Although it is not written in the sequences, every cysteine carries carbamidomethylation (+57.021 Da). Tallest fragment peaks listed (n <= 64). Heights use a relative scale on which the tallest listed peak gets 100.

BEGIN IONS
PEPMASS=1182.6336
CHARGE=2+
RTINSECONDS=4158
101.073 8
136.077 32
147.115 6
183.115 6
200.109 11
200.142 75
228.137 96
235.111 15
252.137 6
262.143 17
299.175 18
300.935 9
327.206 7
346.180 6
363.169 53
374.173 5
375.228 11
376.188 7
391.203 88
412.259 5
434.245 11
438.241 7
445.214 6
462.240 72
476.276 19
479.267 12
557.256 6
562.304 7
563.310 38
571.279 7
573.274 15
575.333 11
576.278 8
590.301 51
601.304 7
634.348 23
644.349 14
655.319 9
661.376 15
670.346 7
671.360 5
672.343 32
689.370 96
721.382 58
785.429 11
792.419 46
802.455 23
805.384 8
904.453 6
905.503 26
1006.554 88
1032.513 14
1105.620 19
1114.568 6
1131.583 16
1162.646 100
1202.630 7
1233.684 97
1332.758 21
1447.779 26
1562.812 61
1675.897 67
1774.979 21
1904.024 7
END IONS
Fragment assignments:
101.073: imm Q
136.077: imm Y
147.115: y1
200.142: a2
228.137: b2
235.111: int YA
262.143: y2
299.175: int AQV
327.206: int VAGV
363.169: int YAQ
374.173: b3-NH3
375.228: y3
391.203: b3
412.259: int AQVI
434.245: a4
445.214: b4-NH3
462.240: b4
476.276: y4
562.304: a5
563.310: y5
573.274: b5-NH3
590.301: b5
634.348: y6
661.376: a6
671.360: b6-H2O
672.343: b6-NH3
689.370: b6
721.382: y7
785.429: b7-NH3
792.419: y8
802.455: b7
905.503: y9
1006.554: y10
1032.513: b9
1105.620: y11
1131.583: b10
1162.646: y12
1202.630: b11
1233.684: y13
1332.758: y14
1447.779: y15
1562.812: y16
1675.897: y17
1774.979: y18
Proposed peptides:
  NIYAQVIDDVAGVTLASASTLDK | 99%
Mass error: +12.9 ppm
Explained intensity: 91%
Bonds covered: 21 of 22
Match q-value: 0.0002
Protein: Large ribosomal subunit protein uL18 (rplR, A0AAW9JVY7)
Taxon: Carnobacterium maltaromaticum
Measured neutral mass: 2363.253 Da
Order not fixed by the main ion series: N1-I2

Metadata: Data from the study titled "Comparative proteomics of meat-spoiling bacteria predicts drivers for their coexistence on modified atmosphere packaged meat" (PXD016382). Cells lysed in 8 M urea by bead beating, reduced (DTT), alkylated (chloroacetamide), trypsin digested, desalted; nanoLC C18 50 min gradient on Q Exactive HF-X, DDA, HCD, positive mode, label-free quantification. Protein cleavage by trypsin. Mass spectrometer Q Exactive HF-X, fragmentation HCD.